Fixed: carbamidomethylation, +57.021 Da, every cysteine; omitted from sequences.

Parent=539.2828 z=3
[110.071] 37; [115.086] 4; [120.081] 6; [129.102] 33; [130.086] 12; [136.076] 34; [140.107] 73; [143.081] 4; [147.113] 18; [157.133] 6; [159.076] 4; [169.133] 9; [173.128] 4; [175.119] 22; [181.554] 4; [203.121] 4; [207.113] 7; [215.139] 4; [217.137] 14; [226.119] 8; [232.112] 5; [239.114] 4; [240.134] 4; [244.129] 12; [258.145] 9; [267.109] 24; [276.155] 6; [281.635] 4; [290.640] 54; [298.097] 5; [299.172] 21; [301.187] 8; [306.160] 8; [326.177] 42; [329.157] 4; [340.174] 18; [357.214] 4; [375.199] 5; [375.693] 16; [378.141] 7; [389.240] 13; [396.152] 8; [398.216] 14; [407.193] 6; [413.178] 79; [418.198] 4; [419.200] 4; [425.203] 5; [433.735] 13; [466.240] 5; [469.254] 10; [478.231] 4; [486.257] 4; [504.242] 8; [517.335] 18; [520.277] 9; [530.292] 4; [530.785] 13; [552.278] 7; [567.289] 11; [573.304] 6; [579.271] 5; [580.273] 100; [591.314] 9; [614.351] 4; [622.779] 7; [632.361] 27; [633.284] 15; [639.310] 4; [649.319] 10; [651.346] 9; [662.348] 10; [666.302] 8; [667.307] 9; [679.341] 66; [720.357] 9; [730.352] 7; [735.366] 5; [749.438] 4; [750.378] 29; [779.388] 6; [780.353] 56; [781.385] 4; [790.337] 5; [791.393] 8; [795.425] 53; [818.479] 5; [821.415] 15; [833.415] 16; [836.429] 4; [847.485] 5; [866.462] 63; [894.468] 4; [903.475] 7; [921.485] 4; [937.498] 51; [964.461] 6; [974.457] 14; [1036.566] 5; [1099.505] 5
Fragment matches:
- y1 +K, 147.113
- y2 +E, 276.155
- y3 +L, 389.240
- y4 +K, 517.335
- y5 +D, 632.361
- y6 +Y, 795.425
- y6++, 398.216
- y7 +A, 866.462
- y7++, 433.735
- y8 +A, 937.498
- y8++, 469.254
- y9 +V, 1036.566
- b2 +HE, 267.109
- b3 +E, 396.152
- b4 +K[Propionyl], 580.273
- b4++, 290.640
- b5 +V, 679.341
- b5++, 340.174
- b6 +A, 750.378
- b6++, 375.693
- b7 +A, 821.415
- b9 +YD, 1099.505
- b12++ +KLE, 735.366
- y1-H2O, 129.102
- y1-NH3, 130.086
- y2-H2O, 258.145
- y5-H2O, 614.351
- b3-H2O, 378.141
- b4-H2O++, 281.635
- a2, 239.114
- a4, 552.278
- a5, 651.346
- AA-CO internal, 115.086
- AA internal, 143.081
- DK internal, 244.129
- DKL internal, 357.214
- YDK internal, 407.193
- AYDK internal, 478.231
- DKLE internal, 486.257
- YDKL internal, 520.277
- H immonium, 110.071
- Y immonium, 136.076
Ranked matches:
  HEEK[Propionyl]VAAYDKLEK (prob. 90%)
Elemental formula: C72H114N18O24
Matched intensity: 56%
Cleavages seen: 11 of 12
Neutral mass: 1614.827 Da
Order taken from the database: H1-E2

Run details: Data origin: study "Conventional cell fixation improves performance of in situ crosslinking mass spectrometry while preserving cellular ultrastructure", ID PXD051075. Organisms in this study: Escherichia coli and Homo sapiens. Protein cleavage by trypsin. Acquisition details: instrument Orbitrap Eclipse, fragmentation HCD.